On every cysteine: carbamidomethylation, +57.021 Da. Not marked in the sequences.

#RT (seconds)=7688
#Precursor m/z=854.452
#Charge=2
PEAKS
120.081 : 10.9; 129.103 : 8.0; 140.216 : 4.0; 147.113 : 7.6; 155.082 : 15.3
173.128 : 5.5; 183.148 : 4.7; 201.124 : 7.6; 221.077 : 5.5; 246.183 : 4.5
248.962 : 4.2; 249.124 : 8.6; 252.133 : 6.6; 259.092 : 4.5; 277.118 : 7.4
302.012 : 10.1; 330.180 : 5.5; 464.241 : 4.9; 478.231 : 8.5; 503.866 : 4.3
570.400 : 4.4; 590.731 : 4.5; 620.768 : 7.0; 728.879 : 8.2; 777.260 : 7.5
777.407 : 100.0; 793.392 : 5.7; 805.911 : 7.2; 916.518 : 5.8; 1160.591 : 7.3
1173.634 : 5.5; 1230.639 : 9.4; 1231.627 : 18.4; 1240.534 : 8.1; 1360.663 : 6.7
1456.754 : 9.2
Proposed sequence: PGPPEGPLAVTEVTSEK
Posterior probability: 90%
Monoisotopic mass: 1706.8727 Da | Matched intensity: 59% | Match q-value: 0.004 | Protein: Titin (TTN, Q8WZ42) | Residues: 22482-22498 | Observed mass: 1706.889 Da | Order not shown by the fragments: P4-E5, P7-V10, T11-V13, T14-E16
Fragment ions: y1 = 147.11 | y4 = 464.24 | y7 = 793.39 | y11 = 1173.63 | y12 = 1230.64 | y14 = 1456.75 | y14++ = 728.88 | y15++ = 777.41 | y16++ = 805.91 | b2 = 155.08 | b3 = 252.13 | b5 = 478.23 | y1-H2O = 129.10 | VT-CO internal = 173.13 | VT internal = 201.12

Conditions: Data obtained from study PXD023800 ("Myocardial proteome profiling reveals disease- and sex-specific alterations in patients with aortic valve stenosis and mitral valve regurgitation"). Source species: Homo sapiens. The digestion used trypsin. Fragmentation technique: HCD.